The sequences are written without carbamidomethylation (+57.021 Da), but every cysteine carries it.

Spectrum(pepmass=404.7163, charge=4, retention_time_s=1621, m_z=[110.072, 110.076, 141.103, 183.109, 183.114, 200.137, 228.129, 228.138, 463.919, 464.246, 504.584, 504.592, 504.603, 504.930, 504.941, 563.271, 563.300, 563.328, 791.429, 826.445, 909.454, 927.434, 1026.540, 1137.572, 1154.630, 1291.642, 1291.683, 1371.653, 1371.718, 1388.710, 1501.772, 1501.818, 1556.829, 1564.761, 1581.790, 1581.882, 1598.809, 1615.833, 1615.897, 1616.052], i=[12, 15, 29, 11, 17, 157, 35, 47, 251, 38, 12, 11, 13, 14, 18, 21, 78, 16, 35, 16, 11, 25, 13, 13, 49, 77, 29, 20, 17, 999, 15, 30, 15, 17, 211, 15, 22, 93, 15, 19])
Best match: NLPHQVQVHPQYR (secure)
Molecular formula: C72H110N24O19
Monoisotopic mass: 1614.8379 Da
Error: -1.1 ppm
Share of listed intensity explained: 58%
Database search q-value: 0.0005
Measured neutral mass: 1614.836 Da
Residues whose order the peaks leave open: Q7-H9, P10-R13
Peak annotations: 110.07 = imm(H) | 200.14 = a2 | 228.14 = b2 | 464.25 = y7²⁺ | 563.30 = y4 | 1026.54 = y8 | 1137.57 = y9-NH3 | 1154.63 = y9 | 1291.68 = y10 | 1371.72 = y11-NH3 | 1388.71 = y11 | 1501.82 = y12

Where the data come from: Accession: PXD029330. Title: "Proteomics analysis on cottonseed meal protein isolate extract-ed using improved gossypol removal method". Organism of origin: Gossypium hirsutum. The study developed an alkaline extraction with an acidified ethanol gossypol-removal step to make a cottonseed meal protein isolate fit for human food. Label-free shotgun proteomics compared the isolate before and after gossypol removal, with three biological replicates each. Digestibility fractions from an in vitro pepsin and trypsin/chymotrypsin assay were also profiled. The sample: material: cottonseed meal protein isolate; treatment: gossypol removal (phosphoric acid in ethanol). The peptides come from proteins digested with trypsin. What were the spectra measured on? TripleTOF 6600.